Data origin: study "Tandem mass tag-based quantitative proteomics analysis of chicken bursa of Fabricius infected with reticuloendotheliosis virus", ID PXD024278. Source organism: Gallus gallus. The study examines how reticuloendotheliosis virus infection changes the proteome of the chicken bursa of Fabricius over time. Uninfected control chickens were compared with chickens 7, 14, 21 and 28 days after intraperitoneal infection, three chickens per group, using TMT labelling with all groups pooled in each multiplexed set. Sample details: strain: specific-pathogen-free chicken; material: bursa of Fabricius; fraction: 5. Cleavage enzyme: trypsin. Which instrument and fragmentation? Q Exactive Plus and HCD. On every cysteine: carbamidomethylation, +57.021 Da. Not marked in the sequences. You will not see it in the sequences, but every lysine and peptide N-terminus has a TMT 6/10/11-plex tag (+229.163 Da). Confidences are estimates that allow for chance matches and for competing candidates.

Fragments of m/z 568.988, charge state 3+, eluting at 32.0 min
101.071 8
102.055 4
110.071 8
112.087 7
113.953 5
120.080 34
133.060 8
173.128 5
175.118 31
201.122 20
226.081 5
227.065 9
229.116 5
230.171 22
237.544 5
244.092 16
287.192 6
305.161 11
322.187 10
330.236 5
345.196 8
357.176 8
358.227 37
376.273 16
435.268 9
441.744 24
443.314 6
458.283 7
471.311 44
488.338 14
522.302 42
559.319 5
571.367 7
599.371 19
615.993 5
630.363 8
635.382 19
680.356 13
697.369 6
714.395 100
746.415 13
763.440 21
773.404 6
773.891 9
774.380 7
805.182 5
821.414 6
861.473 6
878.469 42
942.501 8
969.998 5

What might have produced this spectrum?
GALQDIDQLSLFR
Confidence: 99%

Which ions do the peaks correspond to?
immonium Q = 101.071; immonium R-17 = 112.087; immonium F = 120.080; int. LS-28 = 173.128; y1 = 175.118; int. LS = 201.122; int. DI = 229.116; cleaved tag = 230.171; int. QD = 244.092; b1 = 287.192; y2-17 = 305.161; y2 = 322.187; a2 = 330.236; int. LQD = 357.176; b2 = 358.227; y3 = 435.268; a3 = 443.314; b3 = 471.311; y4 = 522.302; b4 = 599.371; y5 = 635.382; b5-17 = 697.369; b5 = 714.395; y6-17 = 746.415; y6 = 763.440; y7 = 878.469; b7 = 942.501